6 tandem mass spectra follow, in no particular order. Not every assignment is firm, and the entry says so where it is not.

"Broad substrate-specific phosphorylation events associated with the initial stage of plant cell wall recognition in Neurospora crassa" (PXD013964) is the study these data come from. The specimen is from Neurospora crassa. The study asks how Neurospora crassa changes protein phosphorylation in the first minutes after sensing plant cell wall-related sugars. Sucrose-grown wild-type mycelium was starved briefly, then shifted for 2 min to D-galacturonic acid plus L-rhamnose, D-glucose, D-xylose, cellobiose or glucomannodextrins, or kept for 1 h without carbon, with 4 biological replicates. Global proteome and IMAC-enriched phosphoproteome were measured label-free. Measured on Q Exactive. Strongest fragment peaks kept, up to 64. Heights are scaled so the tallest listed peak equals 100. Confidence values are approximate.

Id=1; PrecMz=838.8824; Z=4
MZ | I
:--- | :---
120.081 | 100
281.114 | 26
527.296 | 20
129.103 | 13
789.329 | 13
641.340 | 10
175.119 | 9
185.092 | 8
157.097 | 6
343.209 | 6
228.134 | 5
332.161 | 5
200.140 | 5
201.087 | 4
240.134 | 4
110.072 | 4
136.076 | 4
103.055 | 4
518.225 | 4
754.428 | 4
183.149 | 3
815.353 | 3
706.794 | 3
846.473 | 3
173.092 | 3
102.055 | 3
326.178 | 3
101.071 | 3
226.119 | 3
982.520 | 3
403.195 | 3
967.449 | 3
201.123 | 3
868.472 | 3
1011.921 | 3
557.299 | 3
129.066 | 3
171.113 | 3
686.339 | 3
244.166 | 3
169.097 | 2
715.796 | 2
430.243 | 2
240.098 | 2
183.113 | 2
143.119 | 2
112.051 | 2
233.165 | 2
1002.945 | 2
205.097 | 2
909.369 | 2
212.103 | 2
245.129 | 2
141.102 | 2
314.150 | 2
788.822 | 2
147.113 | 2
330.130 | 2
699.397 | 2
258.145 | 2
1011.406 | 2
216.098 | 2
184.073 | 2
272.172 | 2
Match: unknown

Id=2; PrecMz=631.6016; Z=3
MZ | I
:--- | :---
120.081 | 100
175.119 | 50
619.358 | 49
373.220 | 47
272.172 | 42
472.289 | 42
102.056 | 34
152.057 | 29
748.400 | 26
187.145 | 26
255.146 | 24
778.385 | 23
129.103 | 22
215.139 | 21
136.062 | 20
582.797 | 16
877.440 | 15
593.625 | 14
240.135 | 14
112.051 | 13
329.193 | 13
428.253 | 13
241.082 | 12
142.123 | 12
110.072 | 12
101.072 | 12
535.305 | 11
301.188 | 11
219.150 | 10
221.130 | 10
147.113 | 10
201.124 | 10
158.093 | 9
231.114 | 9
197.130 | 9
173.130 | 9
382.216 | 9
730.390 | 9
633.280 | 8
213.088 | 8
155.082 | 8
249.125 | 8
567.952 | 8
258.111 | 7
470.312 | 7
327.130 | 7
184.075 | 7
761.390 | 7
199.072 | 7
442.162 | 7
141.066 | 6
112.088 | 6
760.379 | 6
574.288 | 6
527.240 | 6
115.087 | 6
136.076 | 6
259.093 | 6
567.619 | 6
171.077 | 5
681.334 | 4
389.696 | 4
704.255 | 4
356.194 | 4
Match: ITFDDS[Phospho]EQEEFVTPR
Probability correct: 95%
Other contenders: nothing close
Formula: C79H118N19O33P
Annotation:
175.12  y1
272.17  y2
373.22  y3
472.29  y4
619.36  y5
748.40  y6
877.44  y7
215.14  b2
158.09  y1-NH3
255.15  y2-NH3
356.19  y3-NH3
730.39  y6-H2O
197.13  b2-H2O
187.15  a2
173.13  internal VT-CO
201.12  internal VT
221.13  internal TF-CO
231.11  internal TF-H2O
241.08  internal EE-H2O
249.13  internal TF
258.11  internal EQ
259.09  internal EE
101.07  imm. Q
102.06  imm. E
112.09  imm. R-NH3
120.08  imm. F

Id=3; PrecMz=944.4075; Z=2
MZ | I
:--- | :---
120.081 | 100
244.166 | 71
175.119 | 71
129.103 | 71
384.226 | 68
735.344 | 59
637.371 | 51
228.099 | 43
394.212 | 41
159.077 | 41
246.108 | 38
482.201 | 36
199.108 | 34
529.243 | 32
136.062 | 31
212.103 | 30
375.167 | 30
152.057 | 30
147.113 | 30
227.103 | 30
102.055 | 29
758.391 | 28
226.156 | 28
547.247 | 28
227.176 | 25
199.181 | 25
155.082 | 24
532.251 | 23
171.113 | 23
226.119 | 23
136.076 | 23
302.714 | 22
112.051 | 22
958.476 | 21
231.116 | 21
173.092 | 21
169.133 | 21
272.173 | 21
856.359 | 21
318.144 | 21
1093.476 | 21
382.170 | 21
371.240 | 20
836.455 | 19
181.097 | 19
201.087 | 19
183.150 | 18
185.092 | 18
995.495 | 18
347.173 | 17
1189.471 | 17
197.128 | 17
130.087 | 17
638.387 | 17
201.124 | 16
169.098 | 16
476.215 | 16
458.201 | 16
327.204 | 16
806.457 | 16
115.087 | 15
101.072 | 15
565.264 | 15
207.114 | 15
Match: no reliable match

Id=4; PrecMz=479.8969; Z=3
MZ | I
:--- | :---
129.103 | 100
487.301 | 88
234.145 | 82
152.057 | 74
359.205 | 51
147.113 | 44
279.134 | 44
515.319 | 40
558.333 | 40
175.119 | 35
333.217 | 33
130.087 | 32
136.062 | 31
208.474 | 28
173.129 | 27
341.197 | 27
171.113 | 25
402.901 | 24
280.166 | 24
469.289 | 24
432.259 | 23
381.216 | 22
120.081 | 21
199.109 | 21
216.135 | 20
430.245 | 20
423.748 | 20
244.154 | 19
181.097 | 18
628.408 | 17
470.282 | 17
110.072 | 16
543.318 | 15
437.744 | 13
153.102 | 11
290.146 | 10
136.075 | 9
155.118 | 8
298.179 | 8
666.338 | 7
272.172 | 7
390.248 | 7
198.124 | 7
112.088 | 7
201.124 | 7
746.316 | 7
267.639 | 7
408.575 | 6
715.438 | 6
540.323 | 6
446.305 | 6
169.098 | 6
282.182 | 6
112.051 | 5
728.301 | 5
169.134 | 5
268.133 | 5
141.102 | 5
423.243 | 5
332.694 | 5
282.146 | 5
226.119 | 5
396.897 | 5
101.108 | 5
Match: KKNS[Phospho]SSLS[Phospho]LVSK
Probability correct: 40%
Other contenders: KKNSS[Phospho]SLS[Phospho]LVSK, 40%; KKNSSS[Phospho]LS[Phospho]LVSK, 10%
Annotation for the leading candidate:
147.11  y1
234.15  y2
333.22  y3
446.31  y4
129.10  b2^2+
130.09  y1-NH3
216.14  y2-H2O
515.32  y5-H3PO4
628.41  y6-H3PO4
715.44  y7-H3PO4
101.11  a1

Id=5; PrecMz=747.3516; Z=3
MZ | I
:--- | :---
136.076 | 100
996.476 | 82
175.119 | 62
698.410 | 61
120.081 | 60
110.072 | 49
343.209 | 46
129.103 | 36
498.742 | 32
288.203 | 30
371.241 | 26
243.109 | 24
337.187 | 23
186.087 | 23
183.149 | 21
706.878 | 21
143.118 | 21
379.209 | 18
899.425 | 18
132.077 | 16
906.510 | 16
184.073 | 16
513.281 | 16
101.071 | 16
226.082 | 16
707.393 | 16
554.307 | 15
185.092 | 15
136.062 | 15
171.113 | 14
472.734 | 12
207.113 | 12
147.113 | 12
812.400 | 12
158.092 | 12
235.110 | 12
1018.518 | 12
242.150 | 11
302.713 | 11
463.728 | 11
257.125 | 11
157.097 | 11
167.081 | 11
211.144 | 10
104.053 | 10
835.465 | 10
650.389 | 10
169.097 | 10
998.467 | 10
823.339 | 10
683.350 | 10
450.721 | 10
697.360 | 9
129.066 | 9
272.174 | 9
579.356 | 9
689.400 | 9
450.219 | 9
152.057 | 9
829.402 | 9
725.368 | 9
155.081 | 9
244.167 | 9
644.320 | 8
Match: no reliable match

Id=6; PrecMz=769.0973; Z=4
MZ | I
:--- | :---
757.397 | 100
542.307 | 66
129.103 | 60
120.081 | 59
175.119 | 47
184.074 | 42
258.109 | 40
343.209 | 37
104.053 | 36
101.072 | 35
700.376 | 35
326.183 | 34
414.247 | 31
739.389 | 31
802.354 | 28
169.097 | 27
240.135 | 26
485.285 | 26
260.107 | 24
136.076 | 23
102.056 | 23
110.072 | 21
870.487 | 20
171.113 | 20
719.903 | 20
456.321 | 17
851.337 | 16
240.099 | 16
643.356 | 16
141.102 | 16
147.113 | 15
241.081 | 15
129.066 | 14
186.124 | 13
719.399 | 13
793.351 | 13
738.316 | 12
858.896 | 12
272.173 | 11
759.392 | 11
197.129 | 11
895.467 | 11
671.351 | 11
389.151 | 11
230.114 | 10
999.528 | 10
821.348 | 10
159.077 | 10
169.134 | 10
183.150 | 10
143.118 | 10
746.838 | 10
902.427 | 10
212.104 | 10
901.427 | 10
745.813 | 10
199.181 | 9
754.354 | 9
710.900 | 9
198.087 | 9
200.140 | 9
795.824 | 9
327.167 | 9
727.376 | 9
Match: unassigned